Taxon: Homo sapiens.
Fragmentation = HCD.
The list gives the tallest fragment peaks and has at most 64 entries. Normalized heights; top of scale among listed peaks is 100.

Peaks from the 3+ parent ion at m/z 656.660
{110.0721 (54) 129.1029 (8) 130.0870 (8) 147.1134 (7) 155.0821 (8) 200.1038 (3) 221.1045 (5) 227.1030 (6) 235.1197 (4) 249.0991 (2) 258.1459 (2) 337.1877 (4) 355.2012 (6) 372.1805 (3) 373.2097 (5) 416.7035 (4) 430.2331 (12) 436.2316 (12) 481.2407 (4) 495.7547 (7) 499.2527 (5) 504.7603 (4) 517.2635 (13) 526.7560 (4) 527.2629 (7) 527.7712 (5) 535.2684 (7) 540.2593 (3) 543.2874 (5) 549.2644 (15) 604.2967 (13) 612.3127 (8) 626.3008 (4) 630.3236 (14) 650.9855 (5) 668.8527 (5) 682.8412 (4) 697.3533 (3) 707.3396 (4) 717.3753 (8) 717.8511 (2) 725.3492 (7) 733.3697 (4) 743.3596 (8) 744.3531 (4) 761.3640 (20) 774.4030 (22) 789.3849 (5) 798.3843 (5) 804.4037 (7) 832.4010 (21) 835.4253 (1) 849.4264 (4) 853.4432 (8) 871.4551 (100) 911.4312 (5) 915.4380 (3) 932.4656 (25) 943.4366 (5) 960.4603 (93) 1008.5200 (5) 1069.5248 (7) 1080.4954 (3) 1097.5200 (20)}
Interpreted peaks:
110.07 → imm. H
129.10 → y1-H2O
130.09 → y1-NH3
147.11 → y1
155.08 → internal-PG
200.10 → internal-AQ
227.10 → internal-PE
235.12 → internal-HP
258.15 → y2-H2O
355.20 → y3-H2O
372.18 → b7-H2O^2
373.21 → y3
416.70 → b8^2
430.23 → y4
436.23 → y9^2
495.75 → y10-H2O^2
499.25 → y5-H2O
504.76 → y10^2
517.26 → y5
540.26 → b10-H2O^2
543.29 → b5
549.26 → b10^2
604.30 → y6
612.31 → b6-H2O
626.30 → b12^2
630.32 → b6
650.99 → prec-NH3^3
682.84 → b13^2
717.38 → y7
717.85 → b14-NH3^2
733.37 → a7
743.36 → b7-H2O
761.36 → b7
774.40 → y8
789.38 → b16-H2O^2
798.38 → b16^2
804.40 → a8
832.40 → b8
853.44 → y9-H2O
871.46 → y9
911.43 → b18^2
932.47 → a9
943.44 → b9-NH3
960.46 → b9
1008.52 → y10
1069.52 → a10
1080.50 → b10-NH3
1097.52 → b10
Proposed sequence: RSEGLSMAQHPGLSSGPEK [secure, 99%]
PTMs: none
Chemical formula: C81H134N26O29S
Explained intensity: 90%
Precursor neutral mass: 1966.958 Da